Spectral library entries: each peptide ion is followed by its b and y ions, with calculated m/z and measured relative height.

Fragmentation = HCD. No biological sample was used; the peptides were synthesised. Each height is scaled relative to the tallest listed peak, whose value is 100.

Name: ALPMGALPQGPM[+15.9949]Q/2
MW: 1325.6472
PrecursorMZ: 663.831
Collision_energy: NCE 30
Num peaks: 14
147.076 100 y1
185.128 9 b2
282.181 4 b3
294.112 4 y2
391.165 17 y3
448.186 25 y4
470.243 30 b5
541.280 26 b6
576.245 2 y5
654.364 13 b7
673.297 75 y6
786.381 17 y7
914.440 2 y9
1142.533 2 y11

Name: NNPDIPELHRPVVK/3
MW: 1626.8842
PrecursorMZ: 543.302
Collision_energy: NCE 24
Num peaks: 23
147.113 1 y1
173.128 1 y3++
229.093 20 b2
246.181 1 y2
326.146 1 b3
368.235 1 y6++
424.777 1 y7++
441.173 1 b4
442.302 1 y4
489.298 1 y8++
537.825 22 y9++
554.257 1 b5
593.802 1 b10++
594.367 14 y10++
598.404 1 y5
651.880 7 y11++
700.406 100 y12++
735.462 1 y6
741.397 1 b13++
757.428 1 y13++
848.547 1 y7
977.589 1 y8
1074.642 2 y9

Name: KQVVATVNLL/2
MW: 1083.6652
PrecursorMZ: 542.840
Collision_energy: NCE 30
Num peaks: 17
132.102 13 y1
245.186 24 y2
257.161 2 b2
314.195 3 b6++
356.229 10 b3
359.229 5 y3
363.729 4 b7++
420.751 9 b8++
455.298 18 b4
477.293 9 b9++
526.335 17 b5
627.382 34 b6
630.382 1 y6
726.451 39 b7
729.451 1 y7
840.494 100 b8
953.578 13 b9

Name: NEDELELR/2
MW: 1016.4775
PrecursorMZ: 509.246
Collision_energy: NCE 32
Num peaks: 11
175.119 21 y1
244.093 23 b2
265.668 1 y4++
288.203 39 y2
359.120 6 b3
417.246 41 y3
488.162 2 b4
530.330 39 y4
659.372 45 y5
774.399 100 y6
903.442 9 y7

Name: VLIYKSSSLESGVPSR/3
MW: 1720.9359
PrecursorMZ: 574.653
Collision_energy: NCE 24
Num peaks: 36
175.119 4 y1
180.106 5 y3++
213.160 48 b2
229.640 1 y4++
258.150 10 y5++
262.151 1 y2
301.666 6 y6++
326.244 9 b3
359.204 64 y3
366.188 3 y7++
422.730 1 y8++
439.753 1 b8++
458.272 8 y4
489.307 2 b4
496.295 2 b9++
515.294 30 y5
560.816 8 b10++
602.326 55 y6
604.332 4 b11++
617.325 13 y12++
632.843 4 b12++
682.377 1 b13++
698.857 39 y13++
731.368 21 y7
755.399 100 y14++
791.466 1 b7
811.941 14 y15++
844.452 2 y8
878.498 8 b8
931.484 1 y9
991.582 7 b9
1018.516 1 y10
1105.548 4 y11
1120.625 5 b10
1233.643 1 y12
1264.678 4 b12

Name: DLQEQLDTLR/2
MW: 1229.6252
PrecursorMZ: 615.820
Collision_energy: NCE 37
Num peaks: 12
175.119 46 y1
229.118 41 b2
288.203 15 y2
357.177 19 b3
389.251 77 y3
486.219 7 b4
504.278 67 y4
614.278 1 b5
617.362 66 y5
745.420 65 y6
874.463 100 y7
1002.521 33 y8

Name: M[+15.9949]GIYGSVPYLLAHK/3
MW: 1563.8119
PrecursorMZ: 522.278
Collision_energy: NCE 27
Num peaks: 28
147.113 3 y1
205.064 8 b2
284.172 5 y2
291.192 1 y5++
318.148 22 b3
355.209 6 y3
372.724 1 y6++
421.250 100 y7++
468.293 10 y4
470.784 3 y8++
481.212 3 b4
514.300 1 y9++
538.233 3 b5
542.811 8 y10++
581.377 17 y5
624.343 19 y11++
625.265 14 b6
680.885 1 y12++
709.396 2 y13++
724.333 6 b7
744.440 16 y6
841.493 69 y7
940.561 1 y8
984.450 1 b9
1027.594 1 y9
1084.615 2 y10
1097.534 1 b10
1247.678 1 y11

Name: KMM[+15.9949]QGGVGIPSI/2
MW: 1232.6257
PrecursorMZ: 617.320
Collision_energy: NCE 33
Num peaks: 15
132.102 4 y1
219.134 19 y2
316.187 100 y3
374.678 1 b7++
403.188 1 b8++
407.178 1 b3
429.271 1 y4
535.237 2 b4
592.258 2 b5
649.280 3 b6
748.348 4 b7
805.370 13 b8
827.462 3 y9
918.454 24 b9
1102.538 1 b11

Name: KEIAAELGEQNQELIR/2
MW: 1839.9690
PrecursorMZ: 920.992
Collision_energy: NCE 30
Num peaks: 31
175.119 20 y1
258.145 14 b2
288.203 8 y2
371.229 26 b3
401.287 10 y3
442.266 20 b4
513.303 23 b5
530.330 6 y4
642.346 28 b6
658.388 6 y5
720.852 1 b13++
755.430 31 b7
772.431 13 y6
792.423 3 y14++
812.451 6 b8
900.490 21 y7
941.494 7 b9
1029.532 17 y8
1069.552 7 b10
1086.554 100 y9
1183.595 3 b11
1199.638 58 y10
1311.654 4 b12
1328.680 34 y11
1399.718 32 y12
1440.697 1 b13
1470.755 31 y13
1553.781 2 b14
1583.839 13 y14
1666.865 2 b15
1712.881 4 y15

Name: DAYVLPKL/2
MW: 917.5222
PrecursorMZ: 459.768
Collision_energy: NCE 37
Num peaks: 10
132.102 6 y1
187.071 15 b2
260.197 33 y2
350.135 12 b3
357.250 100 y3
449.203 1 b4
470.334 24 y4
569.402 7 y5
732.465 2 y6
787.435 1 b7

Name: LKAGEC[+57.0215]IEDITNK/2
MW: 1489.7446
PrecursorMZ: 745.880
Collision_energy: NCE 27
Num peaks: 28
147.113 15 y1
242.186 51 b2
261.156 22 y2
313.223 15 b3
362.203 27 y3
370.245 1 b4
475.287 30 y4
499.287 9 b5
508.740 2 b9++
561.261 1 y9++
590.314 14 y5
615.805 3 b11++
625.290 5 y11++
659.318 5 b6
672.827 2 b12++
689.338 53 y12++
719.357 19 y6
772.402 8 b7
832.441 8 y7
901.445 7 b8
992.472 22 y8
1016.472 24 b9
1121.514 7 y9
1129.556 18 b10
1178.536 37 y10
1230.604 10 b11
1249.573 100 y11
1344.646 7 b12

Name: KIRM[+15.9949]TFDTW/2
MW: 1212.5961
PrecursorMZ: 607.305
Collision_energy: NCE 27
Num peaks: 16
205.097 56 y1
242.186 2 b2
306.145 65 y2
397.223 8 b6++
398.287 5 b3
421.172 4 y3
454.737 64 b7++
505.260 100 b8++
545.323 2 b4
568.240 3 y4
646.370 5 b5
793.439 18 b6
908.466 60 b7
972.424 13 y7
1009.514 31 b8
1085.508 11 y8